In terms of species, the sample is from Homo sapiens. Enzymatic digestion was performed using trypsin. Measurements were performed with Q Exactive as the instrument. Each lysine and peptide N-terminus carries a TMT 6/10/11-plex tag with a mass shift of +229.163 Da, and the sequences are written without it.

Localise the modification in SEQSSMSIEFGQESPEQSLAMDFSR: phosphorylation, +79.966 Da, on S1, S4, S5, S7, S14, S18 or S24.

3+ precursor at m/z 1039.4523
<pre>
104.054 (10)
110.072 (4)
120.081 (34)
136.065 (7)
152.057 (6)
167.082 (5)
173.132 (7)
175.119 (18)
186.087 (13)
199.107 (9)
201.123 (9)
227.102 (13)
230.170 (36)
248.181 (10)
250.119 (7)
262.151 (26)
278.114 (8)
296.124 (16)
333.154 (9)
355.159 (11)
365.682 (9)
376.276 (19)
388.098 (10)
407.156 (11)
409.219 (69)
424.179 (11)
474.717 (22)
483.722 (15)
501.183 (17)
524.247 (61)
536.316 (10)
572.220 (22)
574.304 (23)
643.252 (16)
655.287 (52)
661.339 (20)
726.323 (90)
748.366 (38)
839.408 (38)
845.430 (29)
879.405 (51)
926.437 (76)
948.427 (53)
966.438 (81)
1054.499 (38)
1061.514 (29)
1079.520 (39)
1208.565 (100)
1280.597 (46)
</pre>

Ion evidence (y(8)+ at 926.437, y(9)+ at 1054.499 and y(11)+ at 1280.597) fits S14, not S18. The ions b(7)+ at 966.438, b(8)+ at 1079.520 and b(9)+ at 1208.565 fit S14 and not S7. On the basis of b(6)+ at 879.405, b(7)+ at 966.438 and b(9)+ at 1208.565, the site that fits is S14, not S5. The site turns out to be S14: SEQSSMSIEFGQES[Phospho]PEQSLAMDFSR.

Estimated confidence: near certain, 99%
Fragment annotation: [(104.054, "immonium M"), (120.081, "immonium F"), (175.119, "y(1)+"), (186.087, "int. GQ"), (199.107, "int. PE-CO"), (201.123, "int. SI"), (227.102, "int. PE"), (230.170, "tag ion"), (262.151, "y(2)+"), (333.154, "int. FGQ"), (355.159, "int. PEQ"), (409.219, "y(3)+"), (524.247, "y(4)+"), (574.304, "b(3)+"), (655.287, "y(5)+"), (661.339, "b(4)+"), (726.323, "y(6)+"), (748.366, "b(5)+"), (839.408, "y(7)+"), (879.405, "b(6)+"), (926.437, "y(8)+"), (948.427, "b(7)-H2O+"), (966.438, "b(7)+"), (1054.499, "y(9)+"), (1061.514, "b(8)-H2O+"), (1079.520, "b(8)+"), (1208.565, "b(9)+"), (1280.597, "y(11)+")]